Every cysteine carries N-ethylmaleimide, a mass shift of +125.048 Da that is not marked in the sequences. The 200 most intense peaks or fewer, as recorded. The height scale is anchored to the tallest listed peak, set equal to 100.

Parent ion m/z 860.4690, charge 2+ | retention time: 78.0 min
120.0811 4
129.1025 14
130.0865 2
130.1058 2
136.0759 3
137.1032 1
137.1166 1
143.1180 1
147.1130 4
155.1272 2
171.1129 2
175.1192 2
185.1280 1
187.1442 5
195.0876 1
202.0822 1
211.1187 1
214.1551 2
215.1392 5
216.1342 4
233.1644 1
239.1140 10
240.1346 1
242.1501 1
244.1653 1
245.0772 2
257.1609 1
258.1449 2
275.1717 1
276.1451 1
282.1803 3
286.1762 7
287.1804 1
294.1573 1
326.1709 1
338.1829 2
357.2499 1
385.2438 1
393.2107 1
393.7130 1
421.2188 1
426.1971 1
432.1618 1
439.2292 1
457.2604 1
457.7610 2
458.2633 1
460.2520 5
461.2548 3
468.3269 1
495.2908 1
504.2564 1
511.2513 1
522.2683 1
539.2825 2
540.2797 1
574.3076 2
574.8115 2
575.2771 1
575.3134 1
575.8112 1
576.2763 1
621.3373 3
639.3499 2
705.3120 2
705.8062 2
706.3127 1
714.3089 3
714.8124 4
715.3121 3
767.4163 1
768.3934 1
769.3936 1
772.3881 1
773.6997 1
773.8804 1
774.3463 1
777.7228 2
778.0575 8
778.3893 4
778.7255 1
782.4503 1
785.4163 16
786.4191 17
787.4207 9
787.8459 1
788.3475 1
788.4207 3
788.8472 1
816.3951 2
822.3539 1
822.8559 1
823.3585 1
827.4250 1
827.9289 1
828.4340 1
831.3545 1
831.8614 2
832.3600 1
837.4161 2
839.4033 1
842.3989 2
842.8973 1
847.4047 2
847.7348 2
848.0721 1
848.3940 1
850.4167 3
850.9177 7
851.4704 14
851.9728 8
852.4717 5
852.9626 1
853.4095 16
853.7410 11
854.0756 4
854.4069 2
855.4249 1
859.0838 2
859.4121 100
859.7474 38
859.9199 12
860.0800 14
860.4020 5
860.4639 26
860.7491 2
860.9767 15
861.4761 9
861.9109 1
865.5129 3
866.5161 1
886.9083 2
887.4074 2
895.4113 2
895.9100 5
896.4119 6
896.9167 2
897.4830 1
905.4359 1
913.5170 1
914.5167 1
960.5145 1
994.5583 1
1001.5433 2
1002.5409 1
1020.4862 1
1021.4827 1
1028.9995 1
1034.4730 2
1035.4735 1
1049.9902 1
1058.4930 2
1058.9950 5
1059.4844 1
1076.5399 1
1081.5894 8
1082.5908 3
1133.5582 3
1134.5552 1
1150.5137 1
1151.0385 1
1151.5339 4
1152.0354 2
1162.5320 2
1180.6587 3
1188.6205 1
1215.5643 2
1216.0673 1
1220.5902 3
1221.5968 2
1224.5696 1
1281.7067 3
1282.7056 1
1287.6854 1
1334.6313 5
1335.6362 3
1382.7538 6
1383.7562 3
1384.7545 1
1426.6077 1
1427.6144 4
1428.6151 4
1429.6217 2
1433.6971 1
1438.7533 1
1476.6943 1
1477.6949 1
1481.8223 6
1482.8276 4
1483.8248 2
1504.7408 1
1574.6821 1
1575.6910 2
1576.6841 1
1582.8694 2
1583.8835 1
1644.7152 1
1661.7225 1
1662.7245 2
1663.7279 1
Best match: HTVTTVSEGSLLNVPR[Label:13C(6)15N(4)] (99%)
Modifications: a heavy SILAC label on R16
Formula: C67[13C]6H124N18[15N]4O25
Calculated monoisotopic mass: 1718.9191 Da
Precursor error: +2.5 ppm
Explained intensity: 19%
Cleavages seen: 11 of 15
Protein: Vacuolar protein sorting-associated protein 33A (car, Q9Y1I2)
Neutral mass: 1718.923 Da
Order taken from the database: G9-L12, N13-V14
Identified fragments: y1 (185.1280), y2 (282.1803), y4 (495.2908), y8 (865.5129), y9 (994.5583), y10 (1081.5894), y11 (1180.6587), y12 (1281.7067), y13 (1382.7538), y14 (1481.8223), y15 (1582.8694), b2 (239.1140), b3 (338.1829), b4 (439.2292), b6 (639.3499), b8 (855.4249), b14 (1438.7533), b4-H2O (421.2188), b5-H2O (522.2683), b6-H2O (621.3373), b8-H2O (837.4161), a2 (211.1187), a8 (827.4250), p-H2O 2+ (851.4704), p 2+ (860.4639), int GSL-H2O (240.1346), int GSL (258.1449), p-H2O 2+ iso1 (851.9728), p-H2O 2+ iso2 (852.4717), y8 iso1 (866.5161), y10 iso1 (1082.5908), y12 iso1 (1282.7056), y13 iso1 (1383.7562), y13 iso2 (1384.7545), y14 iso1 (1482.8276), y14 iso2 (1483.8248), y15 iso1 (1583.8835)

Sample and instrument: The biological source of the sample is Drosophila melanogaster. Experimental condition: strain: S2R+; material: cells; silac mix: Hakai knockdown (heavy) vs lacZ control knockdown (light), forward. enzyme=trypsin. These are HCD spectra acquired on Q Exactive Plus.